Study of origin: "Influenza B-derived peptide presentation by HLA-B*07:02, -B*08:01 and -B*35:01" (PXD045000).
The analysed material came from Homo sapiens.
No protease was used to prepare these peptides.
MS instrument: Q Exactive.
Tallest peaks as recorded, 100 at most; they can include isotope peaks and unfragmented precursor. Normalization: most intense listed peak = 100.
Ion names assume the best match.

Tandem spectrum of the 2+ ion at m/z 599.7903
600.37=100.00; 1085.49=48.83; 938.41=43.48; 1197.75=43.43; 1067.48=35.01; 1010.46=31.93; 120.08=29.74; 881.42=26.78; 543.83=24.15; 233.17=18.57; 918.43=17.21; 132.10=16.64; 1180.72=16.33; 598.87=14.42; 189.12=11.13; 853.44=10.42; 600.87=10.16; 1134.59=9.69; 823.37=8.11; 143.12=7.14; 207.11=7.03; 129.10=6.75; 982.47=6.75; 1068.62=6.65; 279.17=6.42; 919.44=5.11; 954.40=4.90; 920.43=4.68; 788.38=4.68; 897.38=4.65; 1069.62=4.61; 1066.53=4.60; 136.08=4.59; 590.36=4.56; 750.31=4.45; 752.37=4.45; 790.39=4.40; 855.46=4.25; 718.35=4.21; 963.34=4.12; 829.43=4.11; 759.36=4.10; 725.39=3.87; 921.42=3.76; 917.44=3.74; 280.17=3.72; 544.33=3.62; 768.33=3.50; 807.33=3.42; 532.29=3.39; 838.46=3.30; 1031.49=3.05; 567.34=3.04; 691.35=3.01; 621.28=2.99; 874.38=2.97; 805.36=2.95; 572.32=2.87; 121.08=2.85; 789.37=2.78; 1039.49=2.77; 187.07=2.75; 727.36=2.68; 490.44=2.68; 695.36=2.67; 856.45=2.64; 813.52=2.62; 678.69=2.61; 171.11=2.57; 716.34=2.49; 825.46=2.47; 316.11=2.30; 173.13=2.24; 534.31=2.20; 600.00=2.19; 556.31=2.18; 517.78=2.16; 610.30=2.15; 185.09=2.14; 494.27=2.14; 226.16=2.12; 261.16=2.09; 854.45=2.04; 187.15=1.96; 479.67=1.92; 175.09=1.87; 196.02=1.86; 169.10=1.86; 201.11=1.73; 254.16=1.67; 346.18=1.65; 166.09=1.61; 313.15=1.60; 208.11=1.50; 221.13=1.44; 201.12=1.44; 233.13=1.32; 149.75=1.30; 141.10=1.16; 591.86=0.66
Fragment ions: [(132.10, "y1"), (189.12, "y2"), (938.41, "y8"), (1085.49, "y9"), (261.16, "b2"), (532.29, "b4"), (695.36, "b5"), (752.37, "b6"), (881.42, "b7"), (1010.46, "b8"), (1067.48, "b9"), (171.11, "y2-H2O"), (920.43, "y8-H2O"), (233.17, "a2"), (982.47, "a8"), (187.07, "internal-GE"), (316.11, "internal-GEE"), (120.08, "imm. F"), (136.08, "imm. Y")]
Peptide: IFDRYGEEGL
Assignment confidence: confident
Mods: none
Molecular formula: C54H79N13O18
Mass error: -0.5 ppm
Source protein: DnaJ homolog subfamily B member 1 (DNAJB1, P25685)
Protein's organism: Homo sapiens
Order taken from the database: D3-R4